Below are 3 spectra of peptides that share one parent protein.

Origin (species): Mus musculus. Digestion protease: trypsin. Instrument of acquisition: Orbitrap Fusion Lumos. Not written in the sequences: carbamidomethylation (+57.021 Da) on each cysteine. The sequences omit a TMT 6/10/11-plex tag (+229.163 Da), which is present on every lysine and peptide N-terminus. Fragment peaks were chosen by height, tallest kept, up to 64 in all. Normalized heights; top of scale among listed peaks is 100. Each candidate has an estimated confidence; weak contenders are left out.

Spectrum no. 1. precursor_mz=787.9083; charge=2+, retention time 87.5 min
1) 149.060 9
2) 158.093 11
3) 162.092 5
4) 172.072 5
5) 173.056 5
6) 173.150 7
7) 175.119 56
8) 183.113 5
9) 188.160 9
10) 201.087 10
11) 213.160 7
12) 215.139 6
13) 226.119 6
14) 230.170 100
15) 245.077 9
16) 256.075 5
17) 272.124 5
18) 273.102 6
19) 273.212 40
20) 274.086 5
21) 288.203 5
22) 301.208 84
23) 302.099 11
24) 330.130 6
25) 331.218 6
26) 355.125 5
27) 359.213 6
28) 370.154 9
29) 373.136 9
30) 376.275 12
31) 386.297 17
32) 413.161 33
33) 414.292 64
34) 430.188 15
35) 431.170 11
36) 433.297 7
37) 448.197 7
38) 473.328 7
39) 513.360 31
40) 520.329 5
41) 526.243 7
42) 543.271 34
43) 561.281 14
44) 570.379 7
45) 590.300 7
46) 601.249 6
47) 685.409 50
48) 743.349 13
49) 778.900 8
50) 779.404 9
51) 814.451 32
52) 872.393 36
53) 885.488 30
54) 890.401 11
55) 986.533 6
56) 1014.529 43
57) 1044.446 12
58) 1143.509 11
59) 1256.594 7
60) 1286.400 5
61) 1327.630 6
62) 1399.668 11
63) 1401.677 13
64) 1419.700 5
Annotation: 175.119 y(1) +R, 448.197 y(3) +P[Oxidation]C, 561.281 y(4) +L, 890.401 y(7) +EAE, 301.208 b(1) +A, 414.292 b(2) +L, 513.360 b(3) +V, 570.379 b(4) +G, 685.409 b(5) +D, 814.451 b(6) +E, 885.488 b(7) +A, 1014.529 b(8) +E, 158.093 y(1)-NH3, 430.188 y(3)-H2O, 431.170 y(3)-NH3, 543.271 y(4)-H2O, 743.349 y(6)-H2O, 872.393 y(7)-H2O, 1044.446 y(9)-H2O, 1143.509 y(10)-H2O, 1256.594 y(11)-H2O, 273.212 a(1), 386.297 a(2), 986.533 a(8), 778.900 p-H2O²⁺, 173.056 GD internal, 201.087 EA internal, 213.160 LV internal, 245.077 DE internal, 272.124 VGD internal, 274.086 P[Oxidation]C internal, 302.099 GDE internal, 330.130 EAE internal, 373.136 GDEA internal, 230.170 tag ion, 779.404 p-H2O²⁺ isotope
Putative peptide: ALVGDEAELP[Oxidation]CR
Estimated confidence: fairly confident, 90%

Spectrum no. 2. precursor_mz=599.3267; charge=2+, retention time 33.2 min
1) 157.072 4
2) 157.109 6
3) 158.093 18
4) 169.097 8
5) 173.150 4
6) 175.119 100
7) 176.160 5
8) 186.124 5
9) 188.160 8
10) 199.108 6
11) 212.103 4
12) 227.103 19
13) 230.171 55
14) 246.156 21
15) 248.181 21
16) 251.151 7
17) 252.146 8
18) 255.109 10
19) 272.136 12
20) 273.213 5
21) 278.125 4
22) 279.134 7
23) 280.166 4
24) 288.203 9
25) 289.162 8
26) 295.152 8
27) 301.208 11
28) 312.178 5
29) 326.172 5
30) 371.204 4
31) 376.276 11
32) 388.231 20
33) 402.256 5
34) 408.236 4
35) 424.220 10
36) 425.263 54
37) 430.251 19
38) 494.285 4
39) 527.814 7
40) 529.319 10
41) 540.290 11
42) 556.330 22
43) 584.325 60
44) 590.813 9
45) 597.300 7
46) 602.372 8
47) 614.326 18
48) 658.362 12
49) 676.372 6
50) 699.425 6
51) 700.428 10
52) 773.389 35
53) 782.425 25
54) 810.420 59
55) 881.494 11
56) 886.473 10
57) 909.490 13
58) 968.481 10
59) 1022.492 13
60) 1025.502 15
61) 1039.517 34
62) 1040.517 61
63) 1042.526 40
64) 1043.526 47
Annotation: 175.119 y(1) +R, 312.178 y(2) +H, 425.263 y(3) +L, 540.290 y(4) +N[Deamidated], 301.208 b(1) +A, 430.251 b(2) +E, 529.319 b(3) +V, 658.362 b(4) +E, 773.389 b(5) +N[Deamidated], 886.473 b(6) +L, 157.109 y(1)-H2O, 158.093 y(1)-NH3, 295.152 y(2)-NH3, 408.236 y(3)-NH3, 273.213 a(1), 402.256 a(2), 590.813 p-NH3²⁺, 230.171 tag ion
Putative peptide: AEVEN[Deamidated]LHR
Estimated confidence: confident, 99%

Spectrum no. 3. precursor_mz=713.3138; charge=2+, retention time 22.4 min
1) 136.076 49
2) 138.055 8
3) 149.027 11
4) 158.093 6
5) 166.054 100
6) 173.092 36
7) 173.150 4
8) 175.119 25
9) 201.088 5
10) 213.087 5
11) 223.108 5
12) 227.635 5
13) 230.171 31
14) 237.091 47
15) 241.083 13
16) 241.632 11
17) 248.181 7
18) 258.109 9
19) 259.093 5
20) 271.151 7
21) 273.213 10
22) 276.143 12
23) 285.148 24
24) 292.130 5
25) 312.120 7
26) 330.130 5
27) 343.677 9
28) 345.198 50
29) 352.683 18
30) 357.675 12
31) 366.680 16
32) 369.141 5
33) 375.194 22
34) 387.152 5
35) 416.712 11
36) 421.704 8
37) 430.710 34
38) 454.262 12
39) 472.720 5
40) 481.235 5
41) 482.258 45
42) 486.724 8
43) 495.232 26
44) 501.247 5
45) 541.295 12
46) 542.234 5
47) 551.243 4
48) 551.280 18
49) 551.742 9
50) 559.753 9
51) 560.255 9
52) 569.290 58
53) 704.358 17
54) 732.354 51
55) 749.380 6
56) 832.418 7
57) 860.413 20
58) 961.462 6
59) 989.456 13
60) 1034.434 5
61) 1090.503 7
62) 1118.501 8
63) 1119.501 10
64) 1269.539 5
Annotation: 166.054 y(1) +M[Oxidation], 237.091 y(2) +A, 345.198 b(1) +D, 482.258 b(2) +H, 569.290 b(3) +S, 732.354 b(4) +Y, 860.413 b(5) +Q, 430.710 b(5)²⁺, 989.456 b(6) +E, 495.232 b(6)²⁺, 1118.501 b(7) +E, 559.753 b(7)²⁺, 173.092 y(2)-CH4SO, 551.280 b(3)-H2O, 421.704 b(5)-H2O²⁺, 486.724 b(6)-NH3²⁺, 551.243 b(7)-NH3²⁺, 454.262 a(2), 541.295 a(3), 704.358 a(4), 832.418 a(5), 961.462 a(6), 1090.503 a(7), 201.088 EA internal, 241.083 EE-H2O internal, 258.109 QE internal, 259.093 EE internal, 292.130 YQ internal, 312.120 EEA-H2O internal, 330.130 EEA internal, 369.141 QEE-H2O internal, 387.152 QEE internal, 136.076 imm(Y), 230.171 tag ion, 560.255 b(7)²⁺ isotope, 1119.501 b(7) isotope
Putative peptide: DHSYQEEAAM[Oxidation]
Estimated confidence: confident, 99%

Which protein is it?
Myelin-oligodendrocyte glycoprotein (Mog, Q61885).

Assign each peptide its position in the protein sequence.
ALVGDEAELPCR (42-53), DHSYQEEAAM (130-139), AEVENLHR (187-194).

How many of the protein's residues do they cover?
Coverage by residue: 30 of 246 (12%).